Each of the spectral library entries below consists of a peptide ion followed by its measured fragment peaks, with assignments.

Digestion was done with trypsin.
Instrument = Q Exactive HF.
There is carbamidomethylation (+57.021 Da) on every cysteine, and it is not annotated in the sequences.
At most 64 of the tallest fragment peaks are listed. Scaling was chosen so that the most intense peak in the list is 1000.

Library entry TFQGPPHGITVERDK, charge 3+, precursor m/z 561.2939
221.128 : 1000 a2
708.866 : 323 y13-NH3++
917.504 : 235 y8
624.837 : 207 y11++
1151.611 : 187 y10
653.348 : 171 y12++
249.123 : 160 b2
747.395 : 159 y6
1054.557 : 137 y9
708.374 : 130 y13-H2O++
472.230 : 102
446.751 : 99
644.826 : 91 y12-NH3++
266.114 : 80
547.286 : 77 y4
557.249 : 69
176.107 : 69
646.353 : 66 y5
389.194 : 62 internal GPPH
155.081 : 60 internal GP
418.241 : 58 y3
635.813 : 57
717.380 : 54 y13++
527.783 : 54 y9++
789.412 : 51
212.139 : 49
500.226 : 49
276.134 : 48 internal FQ
173.129 : 46
177.101 : 42
186.088 : 27 internal QG
165.102 : 27
860.473 : 27 y7
530.255 : 25 y4-NH3
168.077 : 24
589.299 : 24
203.118 : 24
283.142 : 24 internal QGP
720.840 : 23
1153.637 : 23
559.298 : 22 b11-H2O++
175.119 : 22
670.335 : 21
926.473 : 21
1138.605 : 21
1037.542 : 21 y9-NH3
1023.536 : 20
699.859 : 20
576.316 : 19 y10++
249.161 : 19
644.329 : 18
215.138 : 18 internal IT
197.129 : 17 internal IT-H2O
463.737 : 16
278.635 : 15
234.124 : 14
158.096 : 14
236.125 : 14
235.119 : 14 internal PH
349.193 : 13 a3
335.170 : 13
226.119 : 11
Estimated confidence: 99%

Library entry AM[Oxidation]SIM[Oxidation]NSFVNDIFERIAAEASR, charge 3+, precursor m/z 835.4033
969.988 : 1000 y17++
631.845 : 914 y11++
1011.506 : 878 y18-CH4SO++
1111.561 : 873 y20-CH4SO++
219.079 : 834 b2
869.447 : 733 y15++
746.375 : 641 y13++
912.970 : 628 y16++
288.100 : 554 b3-H2O
1043.502 : 533 y18++
869.960 : 498
306.112 : 464 b3
202.052 : 463
796.420 : 433 y14++ isotope
1143.565 : 405 y20++
1068.545 : 386
795.916 : 354 y14++
333.188 : 293 y3
242.113 : 279 b3-CH4SO
961.478 : 267 y17-NH3++
173.128 : 265 internal SI-CO
175.118 : 259 y1
1103.055 : 244
689.358 : 141 y12++
793.066 : 132
401.183 : 128 b4-H2O
575.306 : 119 y10++
155.081 : 114 b2-CH4SO
1100.055 : 110 y19++
749.007 : 108
1003.498 : 101
873.493 : 98 y8
533.270 : 91 y5
201.124 : 75 internal SI
348.155 : 75
261.124 : 69 internal IM[Oxidation]
262.085 : 66 internal M[Oxidation]N
Estimated confidence: 99%